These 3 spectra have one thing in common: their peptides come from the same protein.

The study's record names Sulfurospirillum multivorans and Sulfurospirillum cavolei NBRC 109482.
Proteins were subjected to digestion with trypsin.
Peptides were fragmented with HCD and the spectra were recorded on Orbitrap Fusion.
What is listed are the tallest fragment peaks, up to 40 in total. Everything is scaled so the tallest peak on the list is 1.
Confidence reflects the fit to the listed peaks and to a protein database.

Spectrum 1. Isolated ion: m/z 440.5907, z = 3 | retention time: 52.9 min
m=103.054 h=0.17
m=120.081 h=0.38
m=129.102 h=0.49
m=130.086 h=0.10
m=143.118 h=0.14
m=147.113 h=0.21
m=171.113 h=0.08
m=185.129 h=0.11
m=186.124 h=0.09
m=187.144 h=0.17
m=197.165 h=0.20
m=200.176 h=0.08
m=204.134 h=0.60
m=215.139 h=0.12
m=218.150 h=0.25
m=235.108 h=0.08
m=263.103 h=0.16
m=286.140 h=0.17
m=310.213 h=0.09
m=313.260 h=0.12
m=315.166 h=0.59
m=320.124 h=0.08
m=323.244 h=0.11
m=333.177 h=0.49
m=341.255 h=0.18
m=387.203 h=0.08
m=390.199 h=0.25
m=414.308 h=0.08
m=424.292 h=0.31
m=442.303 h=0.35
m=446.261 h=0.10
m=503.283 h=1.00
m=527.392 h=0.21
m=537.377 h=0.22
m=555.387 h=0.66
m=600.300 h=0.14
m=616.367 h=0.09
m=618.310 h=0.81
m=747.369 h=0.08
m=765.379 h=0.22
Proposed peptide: KVITLFDGIEGK (secure, 99%)
Ions assigned: imm. F 120.081, y1-H2O 129.102, y1-NH3 130.086, int. GI-CO 143.118, y1 147.113, int. GI 171.113, y2-H2O 186.124, int. IT-CO 187.144, a2 200.176, y2 204.134, int. IT 215.139, int. FD-CO 235.108, int. FD 263.103, int. DGI 286.140, a3 313.260, y3-H2O 315.166, int. FDG 320.124, b3-H2O 323.244, y3 333.177, b3 341.255, a4 414.308, b4-H2O 424.292, b4 442.303, y4 446.261, y5 503.283, a5 527.392, b5-H2O 537.377, b5 555.387, y6-H2O 600.300, y6 618.310, y7-H2O 747.369, y7 765.379

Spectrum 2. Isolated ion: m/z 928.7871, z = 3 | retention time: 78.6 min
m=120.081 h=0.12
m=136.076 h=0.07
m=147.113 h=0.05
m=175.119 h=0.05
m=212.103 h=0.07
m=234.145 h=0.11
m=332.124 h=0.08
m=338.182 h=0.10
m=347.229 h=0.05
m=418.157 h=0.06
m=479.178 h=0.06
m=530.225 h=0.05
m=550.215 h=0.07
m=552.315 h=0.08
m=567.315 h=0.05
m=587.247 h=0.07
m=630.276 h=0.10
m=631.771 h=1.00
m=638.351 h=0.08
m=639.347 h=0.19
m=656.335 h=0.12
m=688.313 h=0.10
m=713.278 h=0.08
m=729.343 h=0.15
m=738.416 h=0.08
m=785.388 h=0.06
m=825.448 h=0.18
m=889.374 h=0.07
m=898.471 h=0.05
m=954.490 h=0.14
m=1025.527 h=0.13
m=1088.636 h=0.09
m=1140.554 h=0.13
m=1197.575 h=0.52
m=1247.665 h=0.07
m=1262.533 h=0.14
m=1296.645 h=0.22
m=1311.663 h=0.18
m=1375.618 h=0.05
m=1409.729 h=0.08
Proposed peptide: VPMC[+57.0215]AAVC[+57.0215]STNALLVGDAESVSTIYR (secure, 99%)
Ions assigned: imm. Y 136.076, y1 175.119, y2 338.182, y4 552.315, b6 630.276, y5 639.347, b7 729.343, y6 738.416, y7 825.448, b8 889.374, y8 954.490, y9 1025.527, y10 1140.554, y11 1197.575, b12 1262.533, y12 1296.645, b13 1375.618, y13 1409.729

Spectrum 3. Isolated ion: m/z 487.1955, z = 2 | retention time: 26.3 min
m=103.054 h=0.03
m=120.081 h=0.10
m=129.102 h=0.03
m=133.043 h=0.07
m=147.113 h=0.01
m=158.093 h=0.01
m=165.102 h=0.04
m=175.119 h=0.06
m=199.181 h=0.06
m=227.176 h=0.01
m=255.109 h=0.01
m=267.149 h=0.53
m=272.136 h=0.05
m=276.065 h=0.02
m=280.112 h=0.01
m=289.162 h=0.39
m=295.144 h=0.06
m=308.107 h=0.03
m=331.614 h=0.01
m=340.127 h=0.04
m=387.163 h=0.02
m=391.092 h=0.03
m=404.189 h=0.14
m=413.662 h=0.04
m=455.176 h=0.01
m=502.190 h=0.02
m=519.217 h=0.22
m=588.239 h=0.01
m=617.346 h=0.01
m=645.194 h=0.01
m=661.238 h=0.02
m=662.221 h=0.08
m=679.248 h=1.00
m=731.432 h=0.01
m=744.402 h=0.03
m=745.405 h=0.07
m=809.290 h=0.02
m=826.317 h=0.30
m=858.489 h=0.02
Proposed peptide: FFC[+57.0215]DDNR (secure, 99%)
Ions assigned: imm. F 120.081, imm. C(cam) 133.043, y1-NH3 158.093, y1 175.119, a2 267.149, y2-NH3 272.136, int. C[+57.0215]D 276.065, int. FC[+57.0215]-CO 280.112, y2 289.162, b2 295.144, int. FC[+57.0215] 308.107, y5-NH3++ 331.614, y5++ 340.127, y3-NH3 387.163, int. C[+57.0215]DD 391.092, y3 404.189, y6++ 413.662, b3 455.176, y4-NH3 502.190, y4 519.217, y5-H2O 661.238, y5-NH3 662.221, y5 679.248, y6-NH3 809.290, y6 826.317

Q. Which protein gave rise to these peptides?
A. Ferredoxin (fdhB3, A0AA86ANS0, Sulfurospirillum multivorans).

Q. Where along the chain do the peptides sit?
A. FFCDDNR (10-16), KVITLFDGIEGK (41-52), VPMCAAVCSTNALLVGDAESVSTIYR (153-178).

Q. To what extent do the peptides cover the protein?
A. They cover 45 of 188 residues (24%).